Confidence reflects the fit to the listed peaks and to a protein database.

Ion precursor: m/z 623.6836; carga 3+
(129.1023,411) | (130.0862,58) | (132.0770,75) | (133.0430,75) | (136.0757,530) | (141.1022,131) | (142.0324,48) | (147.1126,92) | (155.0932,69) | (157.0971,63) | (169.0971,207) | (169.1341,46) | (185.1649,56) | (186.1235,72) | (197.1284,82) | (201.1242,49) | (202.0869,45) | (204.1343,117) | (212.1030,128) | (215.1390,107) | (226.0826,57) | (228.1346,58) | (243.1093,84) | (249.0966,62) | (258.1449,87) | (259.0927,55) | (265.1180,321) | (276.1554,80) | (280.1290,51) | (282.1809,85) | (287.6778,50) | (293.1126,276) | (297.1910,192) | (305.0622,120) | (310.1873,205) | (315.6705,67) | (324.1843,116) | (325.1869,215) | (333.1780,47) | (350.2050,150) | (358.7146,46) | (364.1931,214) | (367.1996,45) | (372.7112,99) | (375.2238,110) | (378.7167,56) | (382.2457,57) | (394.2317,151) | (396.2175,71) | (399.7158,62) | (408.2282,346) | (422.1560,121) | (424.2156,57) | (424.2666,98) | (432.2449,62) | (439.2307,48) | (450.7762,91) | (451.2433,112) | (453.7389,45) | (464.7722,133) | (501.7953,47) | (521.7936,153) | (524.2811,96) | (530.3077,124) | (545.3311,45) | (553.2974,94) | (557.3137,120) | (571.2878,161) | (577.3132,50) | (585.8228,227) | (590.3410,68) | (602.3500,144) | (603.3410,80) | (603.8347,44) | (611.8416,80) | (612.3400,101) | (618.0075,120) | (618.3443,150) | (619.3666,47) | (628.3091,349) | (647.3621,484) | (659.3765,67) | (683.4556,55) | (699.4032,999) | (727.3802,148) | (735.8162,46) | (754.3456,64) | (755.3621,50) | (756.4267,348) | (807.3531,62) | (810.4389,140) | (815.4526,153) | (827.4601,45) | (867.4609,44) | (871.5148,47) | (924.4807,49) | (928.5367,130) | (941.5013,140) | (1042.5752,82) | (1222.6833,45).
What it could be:
1. HQK[Carbamidomethyl]PVPALNQPGGIVEK (40%)
2. H[Carbamidomethyl]QKPVPALNQPGGIVEK (20%)
3. [Carbamidomethyl]-HQKPVPALNQPGGIVEK (10%)
Positional isomers that this scan does not fully resolve.
Precursor neutral mass: 1868.029 Da
Annotation (top candidate):
- 699.4032: y7
- 647.3621: b5
- 129.1023: y1-H2O
- 408.2282: b7++
- 585.8228: b10++
- 325.1869: internal-PGGI
- 169.0971: internal-PA
- 521.7936: b9++
- 815.4526: b7
- 350.2050: y7++
- 618.3443: p-NH3+++ isotope
- 602.3500: y6
- 941.5013: y9
- 810.4389: y8-NH3
- 464.7722: b8++
- 141.1022: internal-PA-CO
- 928.5367: b8
- 212.1030: internal-PGG
- 618.0075: p-NH3+++
- 324.1843: b5++
- 451.2433: b3
- 375.2238: y3
- 612.3400: y12++ isotope
- 372.7112: b6++
- 524.2811: internal-PALNQ
- 553.2974: internal-PGGIVE
- 147.1126: y1
- 258.1449: y2-H2O
- 282.1809: internal-PAL
- 243.1093: internal-NQ
- 1042.5752: b9
- 197.1284: internal-PV
- 276.1554: y2
- 611.8416: y12++
- 315.6705: b5-NH3++
- 399.7158: b7-NH3++
- 249.0966: b2-NH3
- 228.1346: internal-LN
- 130.0862: y1-NH3
- 382.2457: internal-K[Carbamidomethyl]PV
- 577.3132: b10-NH3++
- 924.4807: y9-NH3
- 619.3666: a5
- 169.1341: internal-PV-CO
- 545.3311: y5
- 827.4601: y8
- 1222.6833: y12

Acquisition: Recorded for this sample: method: data-dependent acquisition. Digested with trypsin. For these spectra the fragmentation method was HCD.